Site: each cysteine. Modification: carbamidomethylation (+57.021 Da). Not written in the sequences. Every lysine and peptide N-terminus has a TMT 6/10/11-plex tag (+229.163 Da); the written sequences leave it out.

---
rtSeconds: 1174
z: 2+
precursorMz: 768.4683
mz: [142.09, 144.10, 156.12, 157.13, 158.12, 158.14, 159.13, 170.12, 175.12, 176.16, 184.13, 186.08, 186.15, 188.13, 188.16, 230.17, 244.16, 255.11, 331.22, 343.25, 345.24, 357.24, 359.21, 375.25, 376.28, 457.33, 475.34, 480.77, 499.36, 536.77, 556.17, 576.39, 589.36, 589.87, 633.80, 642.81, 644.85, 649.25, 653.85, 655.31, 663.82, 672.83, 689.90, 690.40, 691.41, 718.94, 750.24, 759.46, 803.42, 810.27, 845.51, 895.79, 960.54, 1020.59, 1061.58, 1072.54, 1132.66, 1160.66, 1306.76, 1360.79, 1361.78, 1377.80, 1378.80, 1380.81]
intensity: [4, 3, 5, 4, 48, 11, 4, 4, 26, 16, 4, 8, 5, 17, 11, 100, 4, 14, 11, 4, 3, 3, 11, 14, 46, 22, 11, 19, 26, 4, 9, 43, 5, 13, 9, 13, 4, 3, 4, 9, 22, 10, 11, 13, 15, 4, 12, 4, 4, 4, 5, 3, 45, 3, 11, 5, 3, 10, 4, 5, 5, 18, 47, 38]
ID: EKEDTVK [good, 90%]
PTMs: only the fixed ones
Precursor error: +3.0 ppm
Backbone bonds with an ion: 5 of 6
Protein's organism: Mus musculus
Neutral mass: 1534.922 Da
Order not shown by the fragments: K2-E3
Ion assignments:
| m/z | ion |
|---|---|
| 376.28 | y1 |
| 475.34 | y2 |
| 576.39 | y3 |
| 589.36 | y6²⁺ |
| 359.21 | b1 |
| 845.51 | b3 |
| 960.54 | b4 |
| 480.77 | b4²⁺ |
| 1061.58 | b5 |
| 1160.66 | b6 |
| 457.33 | y2-H2O |
| 331.22 | a1 |
| 1132.66 | a6 |
| 759.46 | precursor-H2O²⁺ |
| 230.17 | whole tag |

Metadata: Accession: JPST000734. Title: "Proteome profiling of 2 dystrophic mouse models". The sample analysed here came from Mus musculus. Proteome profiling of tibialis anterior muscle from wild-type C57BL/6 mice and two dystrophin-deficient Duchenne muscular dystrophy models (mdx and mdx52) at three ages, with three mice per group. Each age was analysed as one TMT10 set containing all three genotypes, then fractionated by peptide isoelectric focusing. Conditions of this sample: strain: C57BL/6 background; material: tibialis anterior muscle; health: mixed: healthy and Duchenne muscular dystrophy models; time: 16 weeks of age; multiplexed genotypes: wild type, mdx, mdx52 (3 mice each); fraction: IEF fraction 61. The protein sample was treated with trypsin for digestion. Recorded with HCD fragmentation (instrument: Q Exactive).